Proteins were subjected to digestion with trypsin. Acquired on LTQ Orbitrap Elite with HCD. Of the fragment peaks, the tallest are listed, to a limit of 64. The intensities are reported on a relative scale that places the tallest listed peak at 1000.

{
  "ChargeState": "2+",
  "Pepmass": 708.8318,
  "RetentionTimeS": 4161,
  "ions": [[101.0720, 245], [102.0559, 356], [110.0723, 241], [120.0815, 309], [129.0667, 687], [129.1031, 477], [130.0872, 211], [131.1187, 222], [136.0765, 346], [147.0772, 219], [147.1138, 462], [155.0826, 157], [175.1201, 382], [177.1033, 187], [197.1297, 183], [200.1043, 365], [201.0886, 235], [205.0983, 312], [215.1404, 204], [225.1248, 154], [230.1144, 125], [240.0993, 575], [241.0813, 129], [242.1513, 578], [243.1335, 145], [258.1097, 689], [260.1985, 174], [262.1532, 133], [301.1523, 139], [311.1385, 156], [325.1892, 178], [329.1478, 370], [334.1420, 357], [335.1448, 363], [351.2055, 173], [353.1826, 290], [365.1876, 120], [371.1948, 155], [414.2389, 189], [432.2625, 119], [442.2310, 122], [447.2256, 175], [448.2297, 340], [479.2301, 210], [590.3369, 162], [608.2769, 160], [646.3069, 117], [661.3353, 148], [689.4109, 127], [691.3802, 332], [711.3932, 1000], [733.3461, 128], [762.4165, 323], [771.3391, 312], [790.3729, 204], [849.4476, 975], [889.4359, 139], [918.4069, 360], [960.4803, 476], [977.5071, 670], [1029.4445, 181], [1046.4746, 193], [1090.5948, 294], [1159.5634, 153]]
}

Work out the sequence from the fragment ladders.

Given a precursor m/z of 708.8318 and a charge of 2+, the neutral mass equals 1415.649 Da.

Starting from water plus a proton (19.018), the y series reads from the C-terminus:
y1 147.1138: +128.0960 = K
y3 365.1876: +218.0738 = a gap that fits A + M(+15.99), or M + S (order open)
y4 479.2301: +114.0425 = N
y5 608.2769: +129.0468 = E
y6 771.3391: +163.0622 = Y
y7 918.4069: +147.0678 = F
y8 1046.4746: +128.0677 = Q
y9 1159.5634: +113.0888 = L/I
From: last y ion; to: whole peptide (MH+); difference: 257.09 = a gap that fits C(+57.02) + P, or E + Q (order open)

b series, read from the N-terminus, starting from a proton (1.007):
b2 258.1097: +257.1024 = a gap that fits A + W, or C(+57.02) + P, or E + Q (order open)
b3 371.1948: +113.0851 = L/I

From these steps alone: (257.1024 Da)LQFYEN(218.0738 Da)K. Each L may be isoleucine.

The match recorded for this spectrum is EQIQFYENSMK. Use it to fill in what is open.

Gap 257.1024 -> EQ (257.101)
Gap 218.0738 -> SM (218.073)
Calculated mass 1415.639 Da; observed 1415.649 Da.

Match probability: 0.99
Fragment assignments:
  147.1138 y1
  365.1876 y3
  479.2301 y4
  608.2769 y5
  771.3391 y6
  918.4069 y7
  1046.4746 y8
  1159.5634 y9
  258.1097 b2
  371.1948 b3
  129.1031 y1-H2O
  130.0872 y1-NH3
  1029.4445 y8-NH3
  240.0993 b2-H2O
  241.0813 b2-NH3
  353.1826 b3-H2O
  102.0559 a1
  230.1144 a2
  101.0720 imm Q
  120.0815 imm F
  136.0765 imm Y